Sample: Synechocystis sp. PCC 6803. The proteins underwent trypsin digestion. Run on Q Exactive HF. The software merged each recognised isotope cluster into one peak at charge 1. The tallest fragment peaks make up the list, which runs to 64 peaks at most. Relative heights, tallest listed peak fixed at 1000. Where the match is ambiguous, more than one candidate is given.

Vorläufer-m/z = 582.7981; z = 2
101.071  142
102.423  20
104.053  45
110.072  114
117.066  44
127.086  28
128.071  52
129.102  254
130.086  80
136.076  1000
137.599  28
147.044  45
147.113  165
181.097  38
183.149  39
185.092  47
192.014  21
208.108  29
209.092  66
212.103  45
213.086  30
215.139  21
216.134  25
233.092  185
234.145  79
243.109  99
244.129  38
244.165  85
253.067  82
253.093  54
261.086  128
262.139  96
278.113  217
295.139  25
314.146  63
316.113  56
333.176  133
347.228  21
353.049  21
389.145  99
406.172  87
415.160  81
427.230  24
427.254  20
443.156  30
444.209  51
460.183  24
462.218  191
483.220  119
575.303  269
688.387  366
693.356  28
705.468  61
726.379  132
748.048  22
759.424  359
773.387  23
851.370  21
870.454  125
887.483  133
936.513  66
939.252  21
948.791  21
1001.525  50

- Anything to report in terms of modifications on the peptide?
  Nope.

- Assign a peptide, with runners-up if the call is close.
  YNQALIEADK
Confidence: almost certain, 99%

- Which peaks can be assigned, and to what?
  Q immonium 101.071 | y1-H2O 129.102 | y1-NH3 130.086 | Y immonium 136.076 | y1 147.113 | int NQ 243.109 | y2-H2O 244.129 | b2-NH3 261.086 | y2 262.139 | b2 278.113 | int NQA 314.146 | int EAD 316.113 | y3 333.176 | b3-NH3 389.145 | b3 406.172 | int NQAL 427.230 | int ALIE 427.254 | y4-H2O 444.209 | b4-NH3 460.183 | y4 462.218 | y5 575.303 | y6 688.387 | y7 759.424 | y8-NH3 870.454 | y8 887.483 | y9 1001.525